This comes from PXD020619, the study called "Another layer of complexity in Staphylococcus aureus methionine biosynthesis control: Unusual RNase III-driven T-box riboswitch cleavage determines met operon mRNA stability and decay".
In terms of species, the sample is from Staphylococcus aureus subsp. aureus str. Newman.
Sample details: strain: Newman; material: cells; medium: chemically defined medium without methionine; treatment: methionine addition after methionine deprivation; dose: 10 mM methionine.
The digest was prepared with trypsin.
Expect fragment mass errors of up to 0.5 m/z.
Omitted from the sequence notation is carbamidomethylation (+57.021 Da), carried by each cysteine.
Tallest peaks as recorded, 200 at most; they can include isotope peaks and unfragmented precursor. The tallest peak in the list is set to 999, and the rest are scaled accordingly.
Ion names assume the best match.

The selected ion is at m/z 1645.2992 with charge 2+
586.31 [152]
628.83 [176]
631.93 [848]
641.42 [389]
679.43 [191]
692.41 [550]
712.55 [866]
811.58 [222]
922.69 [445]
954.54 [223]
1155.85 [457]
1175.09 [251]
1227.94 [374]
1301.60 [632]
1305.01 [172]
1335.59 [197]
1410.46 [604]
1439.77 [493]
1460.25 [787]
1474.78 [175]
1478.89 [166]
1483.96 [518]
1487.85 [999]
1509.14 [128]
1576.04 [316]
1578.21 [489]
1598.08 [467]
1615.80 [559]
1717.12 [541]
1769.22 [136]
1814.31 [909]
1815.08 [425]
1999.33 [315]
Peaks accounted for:
y5 641.42
y6 +A 712.55
y11 1301.60
y16 1814.31
b15 1576.04
a13 1335.59
Hits: {"VFQIVDEDGSDSAIVDNALEFLSLAMEPEK[Label:13C(6)15N(2)]": "40%", "anything else": "60%"}